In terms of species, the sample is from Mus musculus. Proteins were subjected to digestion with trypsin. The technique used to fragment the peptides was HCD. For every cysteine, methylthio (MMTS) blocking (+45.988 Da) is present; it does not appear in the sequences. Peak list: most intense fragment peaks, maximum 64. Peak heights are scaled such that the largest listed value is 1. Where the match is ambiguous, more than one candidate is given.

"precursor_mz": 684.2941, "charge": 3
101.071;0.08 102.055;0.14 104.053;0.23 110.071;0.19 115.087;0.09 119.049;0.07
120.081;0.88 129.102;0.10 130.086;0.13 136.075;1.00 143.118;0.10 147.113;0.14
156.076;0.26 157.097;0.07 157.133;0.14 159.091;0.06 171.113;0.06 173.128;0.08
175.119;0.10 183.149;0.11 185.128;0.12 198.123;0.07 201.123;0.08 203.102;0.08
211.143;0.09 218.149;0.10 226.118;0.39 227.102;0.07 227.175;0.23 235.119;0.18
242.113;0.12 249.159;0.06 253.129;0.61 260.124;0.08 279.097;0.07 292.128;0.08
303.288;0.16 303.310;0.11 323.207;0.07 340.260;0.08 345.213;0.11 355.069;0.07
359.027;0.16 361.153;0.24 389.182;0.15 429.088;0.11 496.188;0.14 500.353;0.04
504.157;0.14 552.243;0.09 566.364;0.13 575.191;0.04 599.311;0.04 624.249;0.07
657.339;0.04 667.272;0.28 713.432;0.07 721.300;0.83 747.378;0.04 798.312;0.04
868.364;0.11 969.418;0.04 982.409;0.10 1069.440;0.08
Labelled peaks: y1 = 147.113, y2 = 218.149, y4 = 496.188, y5 = 624.249, y6 = 721.300, y6(2+) = 361.153, y7 = 868.364, y8 = 982.409, y9 = 1069.440, b2 = 185.128, y1-H2O = 129.102, y1-NH3 = 130.086, y2-NH3 = 201.123, a2 = 157.133, int(PQ-CO) = 198.123, int(PQ) = 226.118, int(YD) = 279.097, int(QY) = 292.128, int(PQY) = 389.182, int(PQCE) = 504.157, int(PQYY) = 552.243, int(PQCEA) = 575.191, int(PQYYD) = 667.272, int(PQYYDM) = 798.312, Imm-Q = 101.071, Imm-E = 102.055, Imm-M = 104.053, Imm-F = 120.081, Imm-Y = 136.075
Best candidate: IAPQYYDMSNFPQCEAK
Confidence: almost certain
PTMs: only the fixed ones
Chemical formula: C90H131N21O28S3
Monoisotopic mass: 2049.8635 Da
Matched intensity: 60%
Cleavages seen: 9 of 16
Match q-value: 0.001
From protein: ATP-dependent RNA helicase DHX15 (Dhx15, O35286)
Observed mass: 2049.860 Da